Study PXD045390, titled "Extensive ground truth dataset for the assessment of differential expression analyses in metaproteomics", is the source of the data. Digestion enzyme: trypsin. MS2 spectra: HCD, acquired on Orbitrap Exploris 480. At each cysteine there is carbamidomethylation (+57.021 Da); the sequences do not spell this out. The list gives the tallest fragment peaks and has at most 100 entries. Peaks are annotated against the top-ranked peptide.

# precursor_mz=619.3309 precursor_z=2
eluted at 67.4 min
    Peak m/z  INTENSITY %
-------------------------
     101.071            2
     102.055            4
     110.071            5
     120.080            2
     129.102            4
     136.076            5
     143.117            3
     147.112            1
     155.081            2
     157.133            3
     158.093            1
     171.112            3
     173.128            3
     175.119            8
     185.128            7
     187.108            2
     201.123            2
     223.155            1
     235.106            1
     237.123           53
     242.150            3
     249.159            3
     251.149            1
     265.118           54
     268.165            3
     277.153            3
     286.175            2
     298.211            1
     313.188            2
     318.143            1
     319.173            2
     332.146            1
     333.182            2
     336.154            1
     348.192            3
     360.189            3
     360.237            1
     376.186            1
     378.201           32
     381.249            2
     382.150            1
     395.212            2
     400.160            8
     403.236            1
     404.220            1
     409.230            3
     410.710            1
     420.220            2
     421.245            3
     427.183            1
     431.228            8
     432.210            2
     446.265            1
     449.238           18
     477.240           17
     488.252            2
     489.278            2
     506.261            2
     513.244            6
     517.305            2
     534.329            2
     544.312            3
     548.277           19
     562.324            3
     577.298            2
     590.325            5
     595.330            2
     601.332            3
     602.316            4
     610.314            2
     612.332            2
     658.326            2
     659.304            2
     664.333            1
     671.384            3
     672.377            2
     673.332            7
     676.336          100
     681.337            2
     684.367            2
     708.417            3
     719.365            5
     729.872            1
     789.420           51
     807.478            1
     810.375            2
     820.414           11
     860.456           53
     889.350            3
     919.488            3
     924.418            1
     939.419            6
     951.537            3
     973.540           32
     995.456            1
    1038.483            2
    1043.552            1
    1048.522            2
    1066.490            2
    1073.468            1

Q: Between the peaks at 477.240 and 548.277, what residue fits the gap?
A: Between the peaks lies a gap of 71.037, matching alanine (A), for which the residue mass is 71.037.

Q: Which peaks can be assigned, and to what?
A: y1 +R 175.119 | y3 +SG 319.173 | y4 +T 420.220 | y5 +G 477.240 | y6 +A 548.277 | y8 +GA 676.336 | y9 +L 789.420 | y9(2+) 395.212 | y10 +A 860.456 | y11 +L 973.540 | b2 +TY 265.118 | b3 +L 378.201 | b4 +A 449.238 | b5 +L 562.324 | b10 919.488 | y1-17 158.093 | y8-18 658.326 | y8-17 659.304 | b3-18 360.189 | b4-18 431.228 | b5-18 544.312 | b6-18 601.332 | b7-18 672.377 | a2 237.123 | a4 421.245 | a5 534.329 | int LG-28 143.117 | int LA-28 157.133 | int LG 171.112 | int LA 185.128 | int ALG 242.150 | int YL-28 249.159 | int YL 277.153 | int LAL 298.211 | int ALGA 313.188 | int YLA 348.192 | imm Y 136.076

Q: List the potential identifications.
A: TYLALGAAGTSGR
Reliability: 0.99
Further peaks fit a co-eluting peptide: DFHIPAEEVTETEGKR [z=3] - y3 360.237 | b3 400.160 | y4 489.278 | b4 513.244 | y5 590.325 | b6 681.337 | y6 719.365 | b7 810.375 | y7 820.414 | b8 939.419 | b9 1038.483 | y9 1048.522